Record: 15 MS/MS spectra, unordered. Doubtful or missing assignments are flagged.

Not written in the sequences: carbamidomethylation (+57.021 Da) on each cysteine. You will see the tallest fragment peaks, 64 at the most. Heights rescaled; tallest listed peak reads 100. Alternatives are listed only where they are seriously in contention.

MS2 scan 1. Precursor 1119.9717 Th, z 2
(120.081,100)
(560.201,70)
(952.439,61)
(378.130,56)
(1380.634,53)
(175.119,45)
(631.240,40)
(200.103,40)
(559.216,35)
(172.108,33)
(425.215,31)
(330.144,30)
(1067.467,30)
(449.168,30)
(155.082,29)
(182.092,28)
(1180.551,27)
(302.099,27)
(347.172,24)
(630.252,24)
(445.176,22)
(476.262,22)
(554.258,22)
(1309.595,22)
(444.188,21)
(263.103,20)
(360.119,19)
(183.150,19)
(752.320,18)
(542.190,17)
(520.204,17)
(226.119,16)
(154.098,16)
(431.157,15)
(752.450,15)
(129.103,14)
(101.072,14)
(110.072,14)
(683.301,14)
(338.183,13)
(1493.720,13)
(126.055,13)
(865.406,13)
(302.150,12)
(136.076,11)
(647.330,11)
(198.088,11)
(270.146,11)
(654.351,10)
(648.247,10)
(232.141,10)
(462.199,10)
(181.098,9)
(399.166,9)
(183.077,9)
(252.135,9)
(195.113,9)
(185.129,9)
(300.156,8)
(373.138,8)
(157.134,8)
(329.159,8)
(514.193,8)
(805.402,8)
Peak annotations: a1 = 101.07, immonium F = 120.08, immonium Y = 136.08, int. AI-CO = 157.13, a2 = 172.11, y1 = 175.12, b2-H2O = 182.09, b2-NH3 = 183.08, int. AI = 185.13, b2 = 200.10, int. FD = 263.10, int. DAI = 300.16, int. DDA = 302.10, b3-H2O = 329.16, b3-NH3 = 330.14, y2 = 338.18, b3 = 347.17, int. FDD = 378.13, y3 = 425.22, b4-H2O = 444.19, b4-NH3 = 445.18, int. AFDD = 449.17, b4 = 462.20, y4 = 554.26, b5-H2O = 559.22, b5-NH3 = 560.20, b6-H2O = 630.25, b6-NH3 = 631.24, y5 = 683.30, y6-H3PO4 = 752.32, y7-H3PO4 = 865.41, y8-H3PO4 = 952.44, y9-H3PO4 = 1067.47, y10-H3PO4 = 1180.55, y11-H3PO4 = 1309.60, y12-H3PO4 = 1380.63, y13-H3PO4 = 1493.72
Candidate peptides:
- QAFDDAIAELDSLS[+79.9663]EESYR | very strong, 98%
Intensity explained: 74%
Bond coverage: 8 of 18

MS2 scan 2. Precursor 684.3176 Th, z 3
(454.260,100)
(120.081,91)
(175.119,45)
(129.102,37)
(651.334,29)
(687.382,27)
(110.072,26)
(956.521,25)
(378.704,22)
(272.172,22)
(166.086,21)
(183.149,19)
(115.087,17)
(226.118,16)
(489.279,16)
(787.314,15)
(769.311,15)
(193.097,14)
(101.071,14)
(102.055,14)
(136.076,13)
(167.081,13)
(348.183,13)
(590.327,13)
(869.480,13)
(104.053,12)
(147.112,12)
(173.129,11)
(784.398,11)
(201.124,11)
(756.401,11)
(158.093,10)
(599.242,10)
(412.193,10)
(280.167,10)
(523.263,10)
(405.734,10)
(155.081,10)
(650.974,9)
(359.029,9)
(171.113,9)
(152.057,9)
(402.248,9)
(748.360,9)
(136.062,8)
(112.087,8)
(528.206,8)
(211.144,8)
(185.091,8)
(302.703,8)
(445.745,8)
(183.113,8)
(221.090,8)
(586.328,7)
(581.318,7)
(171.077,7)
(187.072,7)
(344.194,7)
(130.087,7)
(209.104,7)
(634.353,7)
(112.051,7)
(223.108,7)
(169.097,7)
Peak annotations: immonium M = 104.05, immonium H = 110.07, immonium R-NH3 = 112.09, y1-NH3 = 158.09, y1 = 175.12, y7++ = 344.19, y8-H3PO4++ = 378.70, y4 = 402.25, y5 = 489.28, b5 = 528.21, y6 = 590.33, b6 = 599.24, y13-H3PO4++ = 634.35, y7 = 687.38, y8-H3PO4 = 756.40, b8-H2O = 769.31, y9-H3PO4 = 869.48, y10-H3PO4 = 956.52
Candidate peptides:
- MAGMHASTPISLS[+79.9663]PTSGGIR | very strong, 98%
Intensity explained: 29%
Bond coverage: 7 of 19

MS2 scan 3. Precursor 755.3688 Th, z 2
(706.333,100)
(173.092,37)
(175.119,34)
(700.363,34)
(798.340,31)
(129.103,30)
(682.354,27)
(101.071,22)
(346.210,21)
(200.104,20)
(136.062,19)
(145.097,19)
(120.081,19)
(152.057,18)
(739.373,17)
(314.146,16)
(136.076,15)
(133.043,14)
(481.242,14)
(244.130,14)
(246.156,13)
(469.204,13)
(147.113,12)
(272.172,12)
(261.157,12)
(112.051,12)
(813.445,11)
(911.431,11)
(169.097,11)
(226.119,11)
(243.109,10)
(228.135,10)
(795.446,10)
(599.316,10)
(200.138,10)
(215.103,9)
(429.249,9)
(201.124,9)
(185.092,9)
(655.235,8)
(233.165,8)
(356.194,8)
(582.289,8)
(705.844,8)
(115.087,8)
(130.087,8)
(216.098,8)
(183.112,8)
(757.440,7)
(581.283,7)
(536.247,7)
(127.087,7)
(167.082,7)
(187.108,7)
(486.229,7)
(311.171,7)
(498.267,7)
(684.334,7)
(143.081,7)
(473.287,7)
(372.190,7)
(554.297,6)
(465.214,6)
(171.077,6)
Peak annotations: immonium Q = 101.07, y1-H2O = 129.10, y1-NH3 = 130.09, a2 = 145.10, y1 = 147.11, b2 = 173.09, int. GAA = 200.10, y2-H2O = 200.14, y2-NH3 = 201.12, b3-H2O = 226.12, b3 = 244.13, int. AQN = 314.15, y4 = 346.21, int. QNI = 356.19, b4 = 372.19, y5-H3PO4 = 429.25, b5-NH3 = 469.20, b5 = 486.23, b6-NH3 = 582.29, b6 = 599.32, y8-H3PO4 = 700.36, y8 = 798.34, y9-H3PO4 = 813.45, y9 = 911.43
Candidate peptides:
- TAAQNIIPSST[+79.9663]GAAK | weak, 45%
- TAAQNIIPS[+79.9663]STGAAK | very weak, 30%
- TAAQNIIPSS[+79.9663]TGAAK | very weak, 20%

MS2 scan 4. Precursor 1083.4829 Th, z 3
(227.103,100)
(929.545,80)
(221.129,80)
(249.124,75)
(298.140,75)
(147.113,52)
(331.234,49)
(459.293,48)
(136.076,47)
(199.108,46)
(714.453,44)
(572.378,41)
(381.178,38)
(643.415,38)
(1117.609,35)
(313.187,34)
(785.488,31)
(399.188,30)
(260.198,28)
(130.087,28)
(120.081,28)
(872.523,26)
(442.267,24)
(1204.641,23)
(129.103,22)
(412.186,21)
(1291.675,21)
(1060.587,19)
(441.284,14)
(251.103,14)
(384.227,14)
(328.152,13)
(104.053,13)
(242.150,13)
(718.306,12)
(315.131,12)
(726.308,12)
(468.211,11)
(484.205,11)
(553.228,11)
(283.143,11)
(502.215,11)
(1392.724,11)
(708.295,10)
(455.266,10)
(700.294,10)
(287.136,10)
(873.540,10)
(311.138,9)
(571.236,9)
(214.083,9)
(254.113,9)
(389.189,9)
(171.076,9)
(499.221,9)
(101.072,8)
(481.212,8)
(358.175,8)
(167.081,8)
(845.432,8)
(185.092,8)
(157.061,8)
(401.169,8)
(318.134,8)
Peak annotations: immonium Q = 101.07, immonium M = 104.05, immonium F = 120.08, y1-H2O = 129.10, y1-NH3 = 130.09, immonium Y = 136.08, y1 = 147.11, int. PS-H2O = 167.08, int. PS = 185.09, int. TP = 199.11, a2 = 221.13, int. PE = 227.10, int. LQ = 242.15, b2 = 249.12, int. YS = 251.10, y2 = 260.20, int. FY-CO = 283.14, int. GSAA = 287.14, int. PEA = 298.14, int. FY = 311.14, int. ALQ = 313.19, int. SET = 318.13, int. ETP = 328.15, y3 = 331.23, int. AALQ = 384.23, int. TPEA = 399.19, int. PSSE = 401.17, b3 = 412.19, y4-H2O = 441.28, y4-NH3 = 442.27, y4 = 459.29, b4-H2O = 481.21, b4 = 499.22, int. PSSET = 502.22, y5 = 572.38, y6 = 643.42, y7 = 714.45, b7-H2O = 726.31, y8 = 785.49, y18++ = 845.43, y9 = 872.52, y9 isotope = 873.54, y10 = 929.55, y11 = 1060.59, y12 = 1117.61, y13 = 1204.64, y14 = 1291.68, y15 = 1392.72
Candidate peptides:
- TFYSSSAFS[+79.9663]PSSETPEATSSGMGSAAALQALK | weak, 60%
- TFYSSS[+79.9663]AFSPSSETPEATSSGMGSAAALQALK | very weak, 10%
- TFYSSSAFSPSSET[+79.9663]PEATSSGMGSAAALQALK | very weak, 10%
- TFYSSSAFSPS[+79.9663]SETPEATSSGMGSAAALQALK | very weak, 5%

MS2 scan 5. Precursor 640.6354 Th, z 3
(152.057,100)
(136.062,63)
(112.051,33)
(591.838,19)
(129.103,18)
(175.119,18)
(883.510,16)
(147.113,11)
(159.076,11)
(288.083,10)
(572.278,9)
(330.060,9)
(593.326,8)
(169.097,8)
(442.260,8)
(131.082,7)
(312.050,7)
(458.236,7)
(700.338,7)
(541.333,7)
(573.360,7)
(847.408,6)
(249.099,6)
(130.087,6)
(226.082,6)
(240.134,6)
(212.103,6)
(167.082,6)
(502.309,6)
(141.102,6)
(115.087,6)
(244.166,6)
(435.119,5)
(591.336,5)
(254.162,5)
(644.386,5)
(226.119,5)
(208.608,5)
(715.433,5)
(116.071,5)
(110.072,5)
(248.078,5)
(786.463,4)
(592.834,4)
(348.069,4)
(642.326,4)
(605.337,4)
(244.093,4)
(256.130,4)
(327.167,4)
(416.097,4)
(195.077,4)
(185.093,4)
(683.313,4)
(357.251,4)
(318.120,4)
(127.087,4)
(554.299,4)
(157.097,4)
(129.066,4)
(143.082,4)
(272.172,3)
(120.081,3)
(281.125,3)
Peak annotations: nothing assigned
Candidate peptides: not identified

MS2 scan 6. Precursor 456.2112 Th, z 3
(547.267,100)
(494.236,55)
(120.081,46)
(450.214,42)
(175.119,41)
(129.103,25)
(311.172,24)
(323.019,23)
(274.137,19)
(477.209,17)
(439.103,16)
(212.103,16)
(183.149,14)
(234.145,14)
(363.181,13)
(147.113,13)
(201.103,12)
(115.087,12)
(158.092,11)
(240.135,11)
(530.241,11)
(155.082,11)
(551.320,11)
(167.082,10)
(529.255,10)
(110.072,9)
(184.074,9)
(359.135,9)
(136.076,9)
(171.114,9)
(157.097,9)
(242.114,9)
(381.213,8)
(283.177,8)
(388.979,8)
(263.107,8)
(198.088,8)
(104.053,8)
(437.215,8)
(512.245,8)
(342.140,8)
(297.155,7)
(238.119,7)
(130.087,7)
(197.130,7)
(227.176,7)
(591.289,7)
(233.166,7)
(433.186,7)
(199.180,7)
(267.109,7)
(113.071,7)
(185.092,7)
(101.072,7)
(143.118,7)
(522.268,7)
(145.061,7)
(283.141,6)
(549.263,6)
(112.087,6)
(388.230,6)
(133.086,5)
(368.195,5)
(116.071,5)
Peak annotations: immonium Q = 101.07, immonium M = 104.05, immonium R-NH3 = 112.09, b2 = 145.06, y1-NH3 = 158.09, y1 = 175.12, int. PSG = 242.11, y5++ = 274.14, b4-H3PO4 = 342.14, y3 = 363.18, y4-NH3 = 433.19, y4 = 450.21, b6-H3PO4 = 512.25, y5-H2O = 529.26, y5-NH3 = 530.24, y5 = 547.27
Candidate peptides:
- GSS[+79.9663]QLGPLPSGMR | moderate, 80%
- GS[+79.9663]SQLGPLPSGMR | very weak, 15%

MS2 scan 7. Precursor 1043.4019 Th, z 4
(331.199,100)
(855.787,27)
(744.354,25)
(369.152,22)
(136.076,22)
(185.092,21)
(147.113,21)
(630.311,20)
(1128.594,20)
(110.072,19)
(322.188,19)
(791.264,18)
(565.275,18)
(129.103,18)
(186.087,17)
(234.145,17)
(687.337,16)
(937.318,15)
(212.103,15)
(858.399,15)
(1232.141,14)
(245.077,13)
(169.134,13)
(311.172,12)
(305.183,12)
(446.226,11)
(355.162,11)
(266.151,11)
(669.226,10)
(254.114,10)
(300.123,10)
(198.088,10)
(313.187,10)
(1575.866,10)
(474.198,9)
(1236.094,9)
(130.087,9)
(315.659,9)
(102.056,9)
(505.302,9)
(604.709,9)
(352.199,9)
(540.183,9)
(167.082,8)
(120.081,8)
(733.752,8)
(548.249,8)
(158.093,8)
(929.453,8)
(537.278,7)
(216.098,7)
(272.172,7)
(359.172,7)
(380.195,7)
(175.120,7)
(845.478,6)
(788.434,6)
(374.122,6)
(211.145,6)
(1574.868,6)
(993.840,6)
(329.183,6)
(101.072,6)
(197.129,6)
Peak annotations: nothing assigned
Candidate peptides: not identified

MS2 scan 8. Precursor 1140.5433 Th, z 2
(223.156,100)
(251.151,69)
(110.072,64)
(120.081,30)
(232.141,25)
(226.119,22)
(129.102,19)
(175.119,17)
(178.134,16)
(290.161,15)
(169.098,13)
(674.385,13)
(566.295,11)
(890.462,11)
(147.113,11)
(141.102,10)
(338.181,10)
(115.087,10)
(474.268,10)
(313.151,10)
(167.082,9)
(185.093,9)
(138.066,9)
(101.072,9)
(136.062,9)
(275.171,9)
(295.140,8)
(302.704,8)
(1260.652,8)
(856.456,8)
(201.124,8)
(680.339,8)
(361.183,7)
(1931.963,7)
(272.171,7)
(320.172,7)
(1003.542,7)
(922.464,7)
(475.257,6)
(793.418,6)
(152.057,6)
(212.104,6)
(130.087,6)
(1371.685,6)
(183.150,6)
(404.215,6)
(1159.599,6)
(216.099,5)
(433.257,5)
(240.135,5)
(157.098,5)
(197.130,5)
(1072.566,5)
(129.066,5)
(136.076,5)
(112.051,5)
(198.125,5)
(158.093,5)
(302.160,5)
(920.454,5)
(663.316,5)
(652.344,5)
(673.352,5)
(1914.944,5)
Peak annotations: immonium H = 110.07, y1-NH3 = 158.09, y1 = 175.12, int. IS = 201.12, a2 = 223.16, y2 = 232.14, b2 = 251.15, b3-H2O = 320.17, b3 = 338.18, y3 = 361.18, b4-H2O = 433.26, y4 = 474.27, b5 = 566.30, a6 = 652.34, b6-NH3 = 663.32, y6 = 674.39, b6 = 680.34, b7 = 793.42, y8 = 890.46, b8 = 922.46, y9 = 1003.54, y10-H3PO4 = 1072.57, y11-H3PO4 = 1159.60, y12-H3PO4 = 1260.65, y18-H3PO4 = 1931.96
Candidate peptides:
- HISLDNLETSS[+79.9663]ISESILEGR | moderate, 75%
- HISLDNLETS[+79.9663]SISESILEGR | very weak, 15%

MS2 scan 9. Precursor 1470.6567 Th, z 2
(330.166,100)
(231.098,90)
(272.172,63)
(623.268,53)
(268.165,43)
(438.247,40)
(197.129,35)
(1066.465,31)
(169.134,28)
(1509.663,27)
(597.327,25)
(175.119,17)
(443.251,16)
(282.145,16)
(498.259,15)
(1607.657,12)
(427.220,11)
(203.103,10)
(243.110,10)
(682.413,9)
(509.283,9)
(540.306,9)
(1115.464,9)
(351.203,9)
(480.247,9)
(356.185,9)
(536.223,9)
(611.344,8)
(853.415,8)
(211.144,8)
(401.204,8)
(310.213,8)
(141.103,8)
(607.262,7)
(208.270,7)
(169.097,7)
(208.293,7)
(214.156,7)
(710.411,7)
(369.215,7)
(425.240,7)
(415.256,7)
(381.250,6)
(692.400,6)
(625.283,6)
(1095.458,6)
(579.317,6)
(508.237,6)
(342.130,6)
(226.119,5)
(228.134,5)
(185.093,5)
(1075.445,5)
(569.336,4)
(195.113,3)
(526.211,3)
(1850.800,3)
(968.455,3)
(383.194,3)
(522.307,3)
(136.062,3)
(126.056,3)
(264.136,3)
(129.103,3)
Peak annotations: int. AP-CO = 141.10, int. AP = 169.10, int. PV-CO = 169.13, y1 = 175.12, int. PS = 185.09, int. PP = 195.11, int. PV = 197.13, a2 = 203.10, int. LP = 211.14, b2 = 231.10, int. PPS-H2O = 264.14, int. PVA = 268.17, y2 = 272.17, int. PPS = 282.15, int. VLP = 310.21, b3 = 330.17, int. PED = 342.13, int. LPVA = 381.25, a4 = 415.26, b4-H2O = 425.24, y4-H3PO4 = 438.25, b4 = 443.25, int. PPSPE = 508.24, y5-H3PO4 = 509.28, int. PSPED = 526.21, y4 = 536.22, b5 = 540.31, y5 = 607.26, int. PPSPED = 623.27, a7 = 682.41, b7-H2O = 692.40, b7 = 710.41, y8-H3PO4 = 853.42, y9-H3PO4 = 968.46, y19-H3PO4++ = 1066.47, y19++ = 1115.46, y13-H3PO4 = 1509.66, y13 = 1607.66, y16-H3PO4 = 1850.80
Candidate peptides:
- TEVLPVAPPSPEDPEWEDQSEAPS[+79.9663]PR at M+1 | very strong, 99%
Intensity explained: 80%
Bond coverage: 10 of 25

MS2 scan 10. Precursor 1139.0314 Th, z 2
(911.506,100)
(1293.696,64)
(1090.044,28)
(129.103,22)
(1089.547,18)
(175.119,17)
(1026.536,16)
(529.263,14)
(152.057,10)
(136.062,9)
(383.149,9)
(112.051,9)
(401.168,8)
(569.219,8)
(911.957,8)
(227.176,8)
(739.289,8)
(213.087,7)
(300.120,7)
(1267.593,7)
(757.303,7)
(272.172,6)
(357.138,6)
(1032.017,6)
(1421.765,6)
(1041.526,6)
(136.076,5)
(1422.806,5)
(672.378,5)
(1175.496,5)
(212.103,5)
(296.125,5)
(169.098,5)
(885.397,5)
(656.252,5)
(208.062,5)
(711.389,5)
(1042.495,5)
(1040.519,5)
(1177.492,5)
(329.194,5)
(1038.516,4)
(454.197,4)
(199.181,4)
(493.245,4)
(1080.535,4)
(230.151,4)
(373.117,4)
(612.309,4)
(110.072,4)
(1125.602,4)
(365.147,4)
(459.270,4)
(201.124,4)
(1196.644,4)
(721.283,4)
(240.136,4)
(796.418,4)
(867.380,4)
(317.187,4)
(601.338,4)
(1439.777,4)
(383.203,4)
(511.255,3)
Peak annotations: nothing assigned
Candidate peptides: no peptide assigned

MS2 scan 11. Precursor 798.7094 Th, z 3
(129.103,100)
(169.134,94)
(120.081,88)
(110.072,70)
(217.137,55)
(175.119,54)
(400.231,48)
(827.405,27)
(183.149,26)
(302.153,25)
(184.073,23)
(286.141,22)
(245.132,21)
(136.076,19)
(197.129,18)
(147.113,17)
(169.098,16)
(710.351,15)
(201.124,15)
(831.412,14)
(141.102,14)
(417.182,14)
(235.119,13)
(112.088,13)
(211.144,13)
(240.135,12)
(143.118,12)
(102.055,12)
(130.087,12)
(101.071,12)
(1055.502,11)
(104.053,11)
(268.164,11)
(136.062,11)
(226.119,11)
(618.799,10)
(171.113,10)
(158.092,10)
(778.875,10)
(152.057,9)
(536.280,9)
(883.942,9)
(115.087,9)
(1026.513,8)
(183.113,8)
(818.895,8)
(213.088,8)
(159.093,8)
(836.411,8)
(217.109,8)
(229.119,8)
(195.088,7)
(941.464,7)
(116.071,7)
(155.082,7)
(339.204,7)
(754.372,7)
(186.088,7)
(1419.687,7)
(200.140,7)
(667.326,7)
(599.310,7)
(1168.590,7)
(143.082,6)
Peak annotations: immonium Q = 101.07, immonium M = 104.05, immonium H = 110.07, immonium R-NH3 = 112.09, immonium Y = 136.08, y1-NH3 = 158.09, y1 = 175.12, a2 = 217.14, b2 = 245.13, y2-NH3 = 286.14, b3 = 302.15, y3 = 400.23, int. MGLD = 417.18, int. PHGGHL = 599.31, y13-H3PO4++ = 710.35, y14-H3PO4++ = 778.88, y15-H3PO4++ = 827.41, y7-H3PO4 = 831.41, y16-H3PO4++ = 883.94, y17-H3PO4++ = 941.46, y19-H3PO4++ = 1026.51, y9-H3PO4 = 1055.50, y10-H3PO4 = 1168.59, y13-H3PO4 = 1419.69
Candidate peptides:
- LMGLDLPHGGHLSHGYQT[+79.9663]PQR | strong, 90%
- LMGLDLPHGGHLS[+79.9663]HGYQTPQR | very weak, 5%
Intensity explained: 42%
Bond coverage: 4 of 20

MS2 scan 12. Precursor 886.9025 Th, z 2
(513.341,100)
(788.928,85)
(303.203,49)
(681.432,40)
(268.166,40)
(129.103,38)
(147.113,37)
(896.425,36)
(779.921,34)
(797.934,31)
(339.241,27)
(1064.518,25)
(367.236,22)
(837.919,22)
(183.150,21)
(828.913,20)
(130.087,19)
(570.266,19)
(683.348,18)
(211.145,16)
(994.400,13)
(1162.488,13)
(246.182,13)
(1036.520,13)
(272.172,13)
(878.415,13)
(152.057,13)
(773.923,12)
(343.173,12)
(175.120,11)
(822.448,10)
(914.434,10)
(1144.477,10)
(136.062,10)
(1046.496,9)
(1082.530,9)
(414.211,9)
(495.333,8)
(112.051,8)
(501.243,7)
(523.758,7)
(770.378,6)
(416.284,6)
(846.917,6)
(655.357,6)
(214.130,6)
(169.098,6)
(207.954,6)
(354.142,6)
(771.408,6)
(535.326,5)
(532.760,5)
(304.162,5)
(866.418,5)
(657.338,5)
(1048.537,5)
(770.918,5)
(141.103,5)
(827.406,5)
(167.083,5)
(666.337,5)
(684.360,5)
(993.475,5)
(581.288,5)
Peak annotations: y1-H2O = 129.10, y1-NH3 = 130.09, y1 = 147.11, b2 = 214.13, y2 = 246.18, int. PLG = 268.17, y3 = 303.20, b3 = 343.17, int. PLGV = 367.24, b4 = 414.21, y4 = 416.28, b5 = 501.24, y5 = 513.34, int. PAPLGV = 535.33, b6-H3PO4 = 570.27, y7 = 681.43, b7-H3PO4 = 683.35, b7-H3PO4 isotope = 684.36, b8-H3PO4 = 770.38, b9-H3PO4 = 827.41, precursor-H3PO4++ = 837.92, b10-H3PO4 = 994.40, b12-H3PO4 = 1162.49
Candidate peptides:
- RGEASS[+79.9663]ISGS[+79.9663]PAPLGVK | moderate, 75%
- RGEASSIS[+79.9663]GS[+79.9663]PAPLGVK | very weak, 15%

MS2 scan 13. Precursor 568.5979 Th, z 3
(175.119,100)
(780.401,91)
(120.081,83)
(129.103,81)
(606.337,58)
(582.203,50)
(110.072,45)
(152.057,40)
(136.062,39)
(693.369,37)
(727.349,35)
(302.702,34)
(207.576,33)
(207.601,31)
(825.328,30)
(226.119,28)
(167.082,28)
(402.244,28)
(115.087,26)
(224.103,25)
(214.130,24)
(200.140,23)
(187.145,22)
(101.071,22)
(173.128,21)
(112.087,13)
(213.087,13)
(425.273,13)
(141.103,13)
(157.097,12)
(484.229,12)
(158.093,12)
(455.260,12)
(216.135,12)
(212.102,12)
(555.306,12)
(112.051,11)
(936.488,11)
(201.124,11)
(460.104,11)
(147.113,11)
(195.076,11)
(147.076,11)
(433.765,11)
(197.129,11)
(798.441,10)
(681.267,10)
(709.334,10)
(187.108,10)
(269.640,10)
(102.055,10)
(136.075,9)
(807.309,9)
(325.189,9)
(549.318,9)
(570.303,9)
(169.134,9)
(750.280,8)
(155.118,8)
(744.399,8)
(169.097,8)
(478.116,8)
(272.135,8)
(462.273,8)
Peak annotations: immonium R-NH3 = 112.09, immonium F = 120.08, int. GV-CO = 129.10, int. GV = 157.10, y1-NH3 = 158.09, int. VS-H2O = 169.10, y1 = 175.12, int. VS = 187.11, b2 = 214.13, y2-NH3 = 272.14, y3 = 402.24, b5-H3PO4 = 484.23, y4 = 549.32, b5 = 582.20, y5 = 606.34, b6 = 681.27, y6 = 693.37, b8-H3PO4 = 727.35, y7 = 780.40, b8-H2O = 807.31, b8 = 825.33, y9 = 936.49
Candidate peptides:
- RGS[+79.9663]SNVSGVSSGFLNR | moderate, 65%
- RGSS[+79.9663]NVSGVSSGFLNR | very weak, 35%

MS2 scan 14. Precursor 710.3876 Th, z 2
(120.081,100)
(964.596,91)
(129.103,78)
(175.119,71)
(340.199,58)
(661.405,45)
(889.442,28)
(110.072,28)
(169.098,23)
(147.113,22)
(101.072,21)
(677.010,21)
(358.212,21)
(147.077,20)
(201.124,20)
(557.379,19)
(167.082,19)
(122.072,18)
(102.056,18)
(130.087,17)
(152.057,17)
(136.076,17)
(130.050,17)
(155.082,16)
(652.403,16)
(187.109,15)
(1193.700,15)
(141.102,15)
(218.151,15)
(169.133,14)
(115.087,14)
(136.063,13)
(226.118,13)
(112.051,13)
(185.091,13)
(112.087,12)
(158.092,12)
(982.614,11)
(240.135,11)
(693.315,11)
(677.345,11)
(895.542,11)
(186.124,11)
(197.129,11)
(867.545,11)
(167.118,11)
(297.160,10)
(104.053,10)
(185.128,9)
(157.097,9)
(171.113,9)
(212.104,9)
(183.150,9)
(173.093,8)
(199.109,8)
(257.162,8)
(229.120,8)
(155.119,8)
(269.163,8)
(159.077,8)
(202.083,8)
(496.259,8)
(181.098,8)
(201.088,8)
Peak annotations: immonium Q = 101.07, immonium R-NH3 = 112.09, y1-NH3 = 158.09, b2-NH3 = 169.10, y1 = 175.12, b2 = 186.12, b3-NH3 = 240.14, b3 = 257.16, b4-H2O = 340.20, b4 = 358.21, y5 = 557.38, precursor-H3PO4++ = 661.41, y8-H3PO4 = 867.55, y9-H3PO4 = 964.60, y12-H3PO4 = 1193.70
Candidate peptides:
- KGATPS[+79.9663]QIGVILR | strong, 95%
Intensity explained: 35%
Bond coverage: 5 of 12

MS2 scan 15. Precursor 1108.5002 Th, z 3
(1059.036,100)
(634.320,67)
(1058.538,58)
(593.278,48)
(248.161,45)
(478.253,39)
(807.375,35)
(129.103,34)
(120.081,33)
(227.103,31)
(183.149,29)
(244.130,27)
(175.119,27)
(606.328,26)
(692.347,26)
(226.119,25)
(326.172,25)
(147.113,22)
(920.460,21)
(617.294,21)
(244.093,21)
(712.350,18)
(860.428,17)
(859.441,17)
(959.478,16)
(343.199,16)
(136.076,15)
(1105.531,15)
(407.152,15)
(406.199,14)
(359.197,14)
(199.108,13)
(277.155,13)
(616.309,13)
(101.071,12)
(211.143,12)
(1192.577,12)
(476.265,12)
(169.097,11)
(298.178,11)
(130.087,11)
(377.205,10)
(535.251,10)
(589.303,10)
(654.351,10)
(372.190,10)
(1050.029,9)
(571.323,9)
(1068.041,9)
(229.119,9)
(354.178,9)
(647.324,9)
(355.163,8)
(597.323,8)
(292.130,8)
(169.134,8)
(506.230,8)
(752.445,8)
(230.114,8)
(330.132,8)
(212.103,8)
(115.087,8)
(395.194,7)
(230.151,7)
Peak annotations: immonium Q = 101.07, immonium F = 120.08, y1-H2O = 129.10, y1-NH3 = 130.09, immonium Y = 136.08, y1 = 147.11, int. TQ-H2O = 212.10, b2-H2O = 226.12, b2-NH3 = 227.10, int. EV = 229.12, int. TQ = 230.11, y2-H2O = 230.15, int. DQ = 244.09, b2 = 244.13, y2 = 248.16, int. QY = 292.13, int. VPE = 326.17, int. DVD = 330.13, b3-H2O = 354.18, b3-NH3 = 355.16, y3-H2O = 359.20, b3 = 372.19, y3 = 377.21, int. DQY = 407.15, y4 = 478.25, int. DQYV = 506.23, b4 = 535.25, y5 = 593.28, a5 = 606.33, b5-H2O = 616.31, b5-NH3 = 617.29, b5 = 634.32, y6 = 692.35, y7 = 807.38, b7 = 860.43, y8 = 920.46, b8 = 959.48, y10 = 1105.53, y11 = 1192.58
Candidate peptides:
- KDQYVPEVS[+79.9663]ALDFTQNSESGQLDVDTETK | moderate, 70%
- KDQYVPEVSALDFTQNS[+79.9663]ESGQLDVDTETK | very weak, 20%
- KDQYVPEVSALDFT[+79.9663]QNSESGQLDVDTETK | very weak, 10%

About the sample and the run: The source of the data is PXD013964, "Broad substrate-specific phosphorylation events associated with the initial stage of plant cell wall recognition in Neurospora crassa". The specimen is from Neurospora crassa. Instrument of acquisition: Q Exactive.